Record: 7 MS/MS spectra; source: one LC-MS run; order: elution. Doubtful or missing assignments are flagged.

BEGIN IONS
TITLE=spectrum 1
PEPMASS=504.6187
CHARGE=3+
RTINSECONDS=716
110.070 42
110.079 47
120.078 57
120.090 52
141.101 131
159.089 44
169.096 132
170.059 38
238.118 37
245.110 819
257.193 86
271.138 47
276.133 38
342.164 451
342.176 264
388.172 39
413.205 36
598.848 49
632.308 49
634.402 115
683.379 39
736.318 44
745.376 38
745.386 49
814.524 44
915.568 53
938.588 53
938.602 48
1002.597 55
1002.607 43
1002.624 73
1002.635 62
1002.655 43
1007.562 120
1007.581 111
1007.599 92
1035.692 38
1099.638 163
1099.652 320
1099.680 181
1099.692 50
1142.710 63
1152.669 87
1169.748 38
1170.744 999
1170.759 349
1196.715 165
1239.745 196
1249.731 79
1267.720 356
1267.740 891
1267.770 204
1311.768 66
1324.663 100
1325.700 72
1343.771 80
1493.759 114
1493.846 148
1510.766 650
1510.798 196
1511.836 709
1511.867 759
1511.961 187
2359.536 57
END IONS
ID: APSTM(ox)KIKIIAPPE
Match confidence: good, 90%
Backbone bonds with an ion: 6 of 13
Peaks accounted for:
- 245.110: y2 +PE
- 342.164: y3 +P
- 413.205: y4 +A
- 1343.771: y12
- 169.096: b2 +AP
- 632.308: b6
- 745.386: b7 +I
- 1099.652: b10 +KII
- 1267.740: b12 +AP
- 238.118: b3-H2O
- 1152.669: b11-H2O
- 1249.731: b12-H2O
- 141.101: a2
- 1239.745: a12
- 1511.836: p

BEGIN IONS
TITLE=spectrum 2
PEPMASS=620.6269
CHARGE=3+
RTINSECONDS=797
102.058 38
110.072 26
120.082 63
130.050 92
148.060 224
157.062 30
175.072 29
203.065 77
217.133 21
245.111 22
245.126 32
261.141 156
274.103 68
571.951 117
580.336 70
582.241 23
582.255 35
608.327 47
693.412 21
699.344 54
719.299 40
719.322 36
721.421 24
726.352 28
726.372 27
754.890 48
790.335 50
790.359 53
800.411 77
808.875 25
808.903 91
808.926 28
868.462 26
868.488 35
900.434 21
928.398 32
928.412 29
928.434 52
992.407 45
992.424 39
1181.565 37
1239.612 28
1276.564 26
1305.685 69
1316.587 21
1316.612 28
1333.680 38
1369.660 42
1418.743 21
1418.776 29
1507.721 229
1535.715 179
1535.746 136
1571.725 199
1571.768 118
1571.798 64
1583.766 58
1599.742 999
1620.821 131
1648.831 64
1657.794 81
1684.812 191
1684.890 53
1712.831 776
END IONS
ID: SDAASQRM(ox)EPRAPWIE
Match confidence: good, 90%
Backbone bonds with an ion: 6 of 15 | Species: Homo sapiens
Peaks accounted for:
- 148.060: y1 +E
- 261.141: y2 +I
- 868.462: y7
- 1657.794: y14
- 203.065: b2 +SD
- 274.103: b3 +A
- 992.407: b9
- 1316.612: b12 +PRA
- 1599.742: b14 +PW
- 1712.831: b15 +I
- 130.050: y1-H2O
- 928.412: b9-CH4SO
- 1181.565: b11-CH4SO
- 175.072: a2
- 1571.725: a14
- 1684.812: a15
- 608.327: internal PRAPW

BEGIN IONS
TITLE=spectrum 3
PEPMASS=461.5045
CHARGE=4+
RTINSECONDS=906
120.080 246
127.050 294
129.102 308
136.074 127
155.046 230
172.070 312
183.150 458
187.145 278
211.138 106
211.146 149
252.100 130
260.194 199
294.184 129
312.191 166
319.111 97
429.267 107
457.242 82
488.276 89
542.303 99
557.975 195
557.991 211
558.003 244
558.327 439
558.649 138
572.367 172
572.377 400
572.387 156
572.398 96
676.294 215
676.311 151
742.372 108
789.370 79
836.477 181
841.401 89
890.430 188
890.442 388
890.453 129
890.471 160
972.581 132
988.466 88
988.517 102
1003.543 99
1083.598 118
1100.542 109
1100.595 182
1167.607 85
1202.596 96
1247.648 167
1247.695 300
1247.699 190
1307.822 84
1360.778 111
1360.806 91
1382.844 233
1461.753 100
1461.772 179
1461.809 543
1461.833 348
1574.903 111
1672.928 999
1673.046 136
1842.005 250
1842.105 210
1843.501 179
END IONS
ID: GNPITIFQERDPSKIK
Match confidence: firm, 99%
Backbone bonds with an ion: 8 of 15 | Species: Homo sapiens
Peaks accounted for:
- 260.194: y2 +IK
- 572.377: y5 +PSK
- 1100.595: y9
- 1247.695: y10 +F
- 1360.778: y11 +I
- 1461.809: y12 +T
- 1574.903: y13 +I
- 836.477: y14²⁺ +P
- 557.991: y14³⁺
- 172.070: b2 +GN
- 129.102: y1-H2O
- 1083.598: y9-NH3
- 542.303: y9-NH3²⁺
- 155.046: b2-NH3
- 252.100: b3-NH3
- 457.242: p-NH3⁴⁺
- 294.184: internal PIT-H2O
- 312.191: internal PIT
- 120.080: immonium F

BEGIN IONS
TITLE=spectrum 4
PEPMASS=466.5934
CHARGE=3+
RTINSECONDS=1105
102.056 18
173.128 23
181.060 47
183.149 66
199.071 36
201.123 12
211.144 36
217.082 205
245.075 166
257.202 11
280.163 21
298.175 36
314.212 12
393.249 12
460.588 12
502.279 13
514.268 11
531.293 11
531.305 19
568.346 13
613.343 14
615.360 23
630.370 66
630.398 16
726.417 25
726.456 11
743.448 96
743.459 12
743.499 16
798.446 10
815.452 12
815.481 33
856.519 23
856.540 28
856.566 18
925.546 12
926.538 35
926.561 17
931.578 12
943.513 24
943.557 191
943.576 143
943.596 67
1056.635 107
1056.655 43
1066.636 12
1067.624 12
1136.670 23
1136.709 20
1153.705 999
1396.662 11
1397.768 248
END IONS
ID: DEPLSILVRNNK
Match confidence: firm, 99%
Backbone bonds with an ion: 7 of 11 | Species: Homo sapiens
Peaks accounted for:
- 531.305: y4
- 630.370: y5 +V
- 743.448: y6 +L
- 856.540: y7 +I
- 943.576: y8 +S
- 1056.655: y9 +L
- 1153.705: y10 +P
- 245.075: b2 +DE
- 514.268: y4-NH3
- 613.343: y5-NH3
- 726.417: y6-NH3
- 925.546: y8-H2O
- 926.538: y8-NH3
- 1136.670: y10-NH3
- 568.346: y10-H2O²⁺
- 217.082: a2
- 460.588: p-H2O³⁺
- 173.128: internal LS-CO
- 183.149: internal PL-CO
- 201.123: internal LS
- 211.144: internal PL
- 298.175: internal PLS
- 102.056: immonium E

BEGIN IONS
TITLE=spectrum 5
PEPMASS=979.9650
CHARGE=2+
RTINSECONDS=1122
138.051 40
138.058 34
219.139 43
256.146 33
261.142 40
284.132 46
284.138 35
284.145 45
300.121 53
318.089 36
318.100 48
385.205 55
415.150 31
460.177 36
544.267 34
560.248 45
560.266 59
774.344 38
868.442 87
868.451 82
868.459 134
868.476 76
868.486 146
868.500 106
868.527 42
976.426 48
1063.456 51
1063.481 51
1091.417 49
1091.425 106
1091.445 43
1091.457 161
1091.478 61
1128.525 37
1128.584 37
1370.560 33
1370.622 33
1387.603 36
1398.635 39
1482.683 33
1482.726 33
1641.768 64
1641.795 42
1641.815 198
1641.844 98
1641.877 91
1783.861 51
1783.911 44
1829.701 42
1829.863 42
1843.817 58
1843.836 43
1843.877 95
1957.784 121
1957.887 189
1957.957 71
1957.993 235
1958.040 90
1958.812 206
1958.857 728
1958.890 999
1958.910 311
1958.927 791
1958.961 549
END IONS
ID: DSDAASQRMEPRAPWIE
Match confidence: good, 90%
Backbone bonds with an ion: 5 of 16 | Species: Homo sapiens
Peaks accounted for:
- 261.142: y2 +IE
- 544.267: y4 +PW
- 868.476: y7 +PRA
- 1641.815: y14
- 1843.877: y16 +SD
- 318.089: b3 +DSD
- 1091.445: b10
- 1482.726: y12-NH3
- 1958.910: p

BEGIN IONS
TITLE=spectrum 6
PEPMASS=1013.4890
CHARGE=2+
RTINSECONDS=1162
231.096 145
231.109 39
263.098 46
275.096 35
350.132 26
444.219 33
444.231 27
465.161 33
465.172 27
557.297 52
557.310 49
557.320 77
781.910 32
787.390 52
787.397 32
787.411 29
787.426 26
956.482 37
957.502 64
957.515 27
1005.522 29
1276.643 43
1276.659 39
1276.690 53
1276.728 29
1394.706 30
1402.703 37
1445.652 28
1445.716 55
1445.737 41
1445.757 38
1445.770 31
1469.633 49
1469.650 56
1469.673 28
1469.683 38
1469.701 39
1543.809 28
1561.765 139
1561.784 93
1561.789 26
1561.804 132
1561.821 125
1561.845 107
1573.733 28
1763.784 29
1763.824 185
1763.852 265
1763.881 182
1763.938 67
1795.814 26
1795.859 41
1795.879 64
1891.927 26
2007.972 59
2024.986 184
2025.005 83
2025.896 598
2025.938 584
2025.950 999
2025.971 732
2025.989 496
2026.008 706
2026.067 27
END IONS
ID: FDSDVGEYRAVTELGRPD
Match confidence: good, 90%
Backbone bonds with an ion: 9 of 17 | Species: Homo sapiens
Peaks accounted for:
- 231.096: y2 +PD
- 444.219: y4 +GR
- 557.310: y5 +L
- 787.397: y7 +TE
- 957.502: y9 +AV
- 1276.659: y11 +YR
- 1561.804: y14 +VGE
- 1763.852: y16 +SD
- 263.098: b2 +FD
- 350.132: b3 +S
- 465.161: b4 +D
- 1469.650: b13
- 1795.859: b16 +LGR
- 1445.716: y13-NH3
- 1543.809: y14-H2O
- 2025.950: p

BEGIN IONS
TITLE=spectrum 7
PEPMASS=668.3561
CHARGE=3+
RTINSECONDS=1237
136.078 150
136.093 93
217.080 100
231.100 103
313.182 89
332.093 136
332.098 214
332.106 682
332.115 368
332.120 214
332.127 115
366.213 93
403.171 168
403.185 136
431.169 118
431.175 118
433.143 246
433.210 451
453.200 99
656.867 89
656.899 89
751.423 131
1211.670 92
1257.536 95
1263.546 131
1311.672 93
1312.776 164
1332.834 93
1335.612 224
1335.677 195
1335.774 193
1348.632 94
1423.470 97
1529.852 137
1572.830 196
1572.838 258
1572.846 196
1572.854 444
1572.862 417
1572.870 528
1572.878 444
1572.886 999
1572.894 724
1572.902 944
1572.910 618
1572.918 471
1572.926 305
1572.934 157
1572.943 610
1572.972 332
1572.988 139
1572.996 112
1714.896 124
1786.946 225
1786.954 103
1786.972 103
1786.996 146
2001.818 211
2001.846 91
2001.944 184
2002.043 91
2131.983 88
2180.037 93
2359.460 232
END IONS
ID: SEDVPYTAALTAVRPSRVA
Match confidence: tentative, 60%
Next best: none of these (tentative, 40%)
Peaks accounted for:
- 1312.776: y13
- 656.899: y13²⁺
- 1572.886: y15 +PY
- 1786.972: y17 +DV
- 217.080: b2 +SE
- 332.106: b3 +D
- 431.175: b4 +V
- 136.078: immonium Y

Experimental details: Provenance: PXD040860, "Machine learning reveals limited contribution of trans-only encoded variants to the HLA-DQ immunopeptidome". Species sampled: Homo sapiens. Recorded for this sample: run type: fraction series; strain: IHW09072; material: HLA-homozygous B lymphoblastoid cells; medium: RPMI with 15% fetal bovine serum and sodium pyruvate; extract: HLA-DQ-bound peptides (SPVL3 antibody affinity eluate); fraction: RP-HPLC fraction 21. The samples were not digested with a protease. Analysis was carried out on TripleTOF 5600.